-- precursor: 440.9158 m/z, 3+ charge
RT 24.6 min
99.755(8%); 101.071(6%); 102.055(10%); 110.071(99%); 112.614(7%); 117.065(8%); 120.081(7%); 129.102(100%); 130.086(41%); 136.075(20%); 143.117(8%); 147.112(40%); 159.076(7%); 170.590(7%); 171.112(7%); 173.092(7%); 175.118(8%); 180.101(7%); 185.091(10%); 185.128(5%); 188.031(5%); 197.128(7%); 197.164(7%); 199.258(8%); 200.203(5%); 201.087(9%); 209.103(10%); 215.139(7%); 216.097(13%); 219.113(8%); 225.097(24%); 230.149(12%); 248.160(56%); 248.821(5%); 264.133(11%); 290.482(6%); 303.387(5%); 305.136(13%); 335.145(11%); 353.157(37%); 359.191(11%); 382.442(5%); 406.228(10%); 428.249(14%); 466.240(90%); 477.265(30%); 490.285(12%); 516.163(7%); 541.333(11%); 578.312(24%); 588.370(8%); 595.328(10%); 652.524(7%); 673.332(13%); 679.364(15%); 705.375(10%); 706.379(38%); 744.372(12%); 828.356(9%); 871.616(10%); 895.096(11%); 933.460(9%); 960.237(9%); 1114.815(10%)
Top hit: KVAELTTTASATK
Estimated probability: 0.99
Not ruled out: none found
Modifications: none
Molecular formula: C56H101N15O21
Calculated monoisotopic mass: 1319.7296 Da
Backbone bonds with an ion: 8 of 12
Protein match: Clu domain-containing protein (A0A5K4FAK0)
Location: 1239-1251
Taxon: Schistosoma mansoni
Annotated peaks: {"Imm-E": 102.055, "y1-H2O": 129.102, "y1-NH3": 130.086, "y1": 147.112, "y2-H2O": 230.149, "y2": 248.160, "y4": 406.228, "b4": 428.249, "y5": 477.265, "b5": 541.333, "y6": 578.312, "y7": 679.364}
Another precursor seems to contribute: HSQLM[+15.9949]SGALETK, charge 3, m/z 439.89; its peaks: b2 225.097, b3 353.157, b4 466.240, y4 490.285, y7 705.375

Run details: The sample was taken from Schistosoma mansoni. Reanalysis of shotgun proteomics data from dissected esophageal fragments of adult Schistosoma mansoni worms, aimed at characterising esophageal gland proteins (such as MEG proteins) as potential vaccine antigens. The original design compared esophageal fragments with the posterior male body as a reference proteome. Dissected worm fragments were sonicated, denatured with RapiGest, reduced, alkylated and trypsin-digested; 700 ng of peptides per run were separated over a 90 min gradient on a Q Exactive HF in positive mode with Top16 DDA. Sample conditions: material: esophageal fragment of adult worm; time: adult, 45 days after mouse infection. Protease: trypsin. The instrument used was Q Exactive HF.